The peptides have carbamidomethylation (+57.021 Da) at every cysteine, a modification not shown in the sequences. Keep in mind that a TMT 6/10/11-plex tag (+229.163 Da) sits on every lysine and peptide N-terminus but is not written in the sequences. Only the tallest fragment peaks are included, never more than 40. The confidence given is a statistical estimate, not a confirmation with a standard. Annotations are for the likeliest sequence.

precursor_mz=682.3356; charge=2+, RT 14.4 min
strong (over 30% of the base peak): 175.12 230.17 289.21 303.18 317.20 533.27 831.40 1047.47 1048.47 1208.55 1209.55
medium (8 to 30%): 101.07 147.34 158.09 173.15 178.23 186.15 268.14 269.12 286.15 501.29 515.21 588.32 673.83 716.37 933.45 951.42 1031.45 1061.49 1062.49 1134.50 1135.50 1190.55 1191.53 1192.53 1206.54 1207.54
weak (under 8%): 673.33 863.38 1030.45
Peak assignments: y1 +R at 175.12; y2 +Q at 303.18; y4 +TE at 533.27; y7 +SQD at 863.38; y9 +PS at 1047.47; b1 +S at 317.20; b3 +PS at 501.29; b4 +S at 588.32; b5 +Q at 716.37; b6 +D at 831.40; b8 +TE at 1061.49; y1-NH3 at 158.09; y2-NH3 at 286.15; a1 at 289.21; precursor-H2O++ at 673.33; PSSQD internal at 515.21; imm(Q) at 101.07; whole tag at 230.17; b8 13C at 1062.49
Candidate: SPSSQDTEQR
Estimated confidence: confident, 99%
Next best: n/a
PTMs: only the fixed ones; Chemical formula: C51[13C]4H91N16[15N]O23; Error: -0.9 ppm; Share of listed intensity explained: 58%; Organism: Rattus norvegicus; Observed mass: 1362.657 Da; Residues the ladder does not order: P2-S3, T7-E8

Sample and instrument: The sample originates from Rattus norvegicus. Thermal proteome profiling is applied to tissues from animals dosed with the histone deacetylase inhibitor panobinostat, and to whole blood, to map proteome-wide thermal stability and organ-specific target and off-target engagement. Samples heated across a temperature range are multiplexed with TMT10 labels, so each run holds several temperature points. Peptides were generated by digestion with trypsin. Tandem mass spectra were obtained on Q Exactive by means of HCD fragmentation.